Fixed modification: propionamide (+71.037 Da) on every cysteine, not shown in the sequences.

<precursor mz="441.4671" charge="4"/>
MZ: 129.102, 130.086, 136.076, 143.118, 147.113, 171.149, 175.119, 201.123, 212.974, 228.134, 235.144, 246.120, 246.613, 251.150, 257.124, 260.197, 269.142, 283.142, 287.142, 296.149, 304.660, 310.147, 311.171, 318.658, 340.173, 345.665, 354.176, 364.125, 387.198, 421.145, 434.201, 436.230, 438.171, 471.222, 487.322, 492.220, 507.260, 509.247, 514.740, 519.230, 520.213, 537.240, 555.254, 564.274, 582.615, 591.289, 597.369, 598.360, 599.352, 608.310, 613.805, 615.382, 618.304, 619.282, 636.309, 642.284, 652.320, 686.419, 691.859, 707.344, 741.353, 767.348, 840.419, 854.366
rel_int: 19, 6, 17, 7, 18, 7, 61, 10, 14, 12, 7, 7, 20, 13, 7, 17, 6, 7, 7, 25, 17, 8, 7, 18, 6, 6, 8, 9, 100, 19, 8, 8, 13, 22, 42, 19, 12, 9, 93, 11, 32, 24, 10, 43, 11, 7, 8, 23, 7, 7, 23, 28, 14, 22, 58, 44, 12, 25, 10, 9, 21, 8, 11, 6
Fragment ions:
175.119,y1
387.198,y3
471.222,y8(2+)
514.740,y9(2+)
564.274,y10(2+)
613.805,y11(2+)
691.859,y13(2+)
507.260,y14(3+)
438.171,b4
537.240,b5
636.309,b6
318.658,b6(2+)
434.201,y7-NH3(2+)
364.125,b3-NH3
421.145,b4-NH3
519.230,b5-H2O
520.213,b5-NH3
618.304,b6-H2O
619.282,b6-NH3
310.147,b6-NH3(2+)
509.247,a5
608.310,a6
Peptide candidates:
#1 QDHGVVVSGPREDPDR, 0.99
Formula: C72H115N25O27; Bond coverage: 9 of 15; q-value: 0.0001; Protein: Cadherin-16 (CDH16, Q5E9G7); Organism: Bos taurus; Measured neutral mass: 1761.839 Da

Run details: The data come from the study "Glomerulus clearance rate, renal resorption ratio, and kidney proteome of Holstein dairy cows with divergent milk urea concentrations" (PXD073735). Sample source (organism): Bos taurus. The sample: strain: German Holstein; material: kidney cortex and medulla; medium: total mixed ration, 15% crude protein. The protease used was trypsin. Acquisition was done on Q Exactive HF.